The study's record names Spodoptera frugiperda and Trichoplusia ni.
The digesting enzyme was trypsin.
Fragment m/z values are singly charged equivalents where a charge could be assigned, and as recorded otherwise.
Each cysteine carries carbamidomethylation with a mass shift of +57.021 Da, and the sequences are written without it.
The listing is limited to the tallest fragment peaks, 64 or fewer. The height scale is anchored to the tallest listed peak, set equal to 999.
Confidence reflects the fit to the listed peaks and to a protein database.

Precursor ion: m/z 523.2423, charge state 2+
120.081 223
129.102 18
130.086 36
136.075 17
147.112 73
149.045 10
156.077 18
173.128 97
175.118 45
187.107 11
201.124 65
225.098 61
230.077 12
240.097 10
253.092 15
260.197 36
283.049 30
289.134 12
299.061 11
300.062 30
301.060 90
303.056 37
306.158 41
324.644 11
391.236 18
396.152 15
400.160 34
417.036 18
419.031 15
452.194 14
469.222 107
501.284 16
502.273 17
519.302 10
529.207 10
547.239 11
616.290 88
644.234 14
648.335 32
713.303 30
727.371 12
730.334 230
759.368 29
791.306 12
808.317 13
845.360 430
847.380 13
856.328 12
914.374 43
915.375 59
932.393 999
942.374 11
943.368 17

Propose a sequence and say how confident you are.
* ISDNFYMR [secure]

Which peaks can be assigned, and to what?
| m/z | ion |
|---|---|
| 175.118 | y1 |
| 306.158 | y2 |
| 469.222 | y3 |
| 616.290 | y4 |
| 730.334 | y5 |
| 845.360 | y6 |
| 932.393 | y7 |
| 201.124 | b2 |
| 289.134 | y2-NH3 |
| 452.194 | y3-NH3 |
| 713.303 | y5-NH3 |
| 914.374 | y7-H2O |
| 173.128 | a2 |
| 230.077 | DN internal |
| 120.081 | imm F |
| 136.075 | imm Y |

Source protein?
tRNA N(3)-methylcytidine methyltransferase (LOC113494627, A0A7E5VKZ1, Trichoplusia ni), residues 217 to 224.

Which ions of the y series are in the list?
y1, y2, y3, y4, y5, y6 and y7.

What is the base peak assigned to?
The signal at m/z 932.393 is annotated y7: the last 7 residues (SDNFYMR), charge 1+.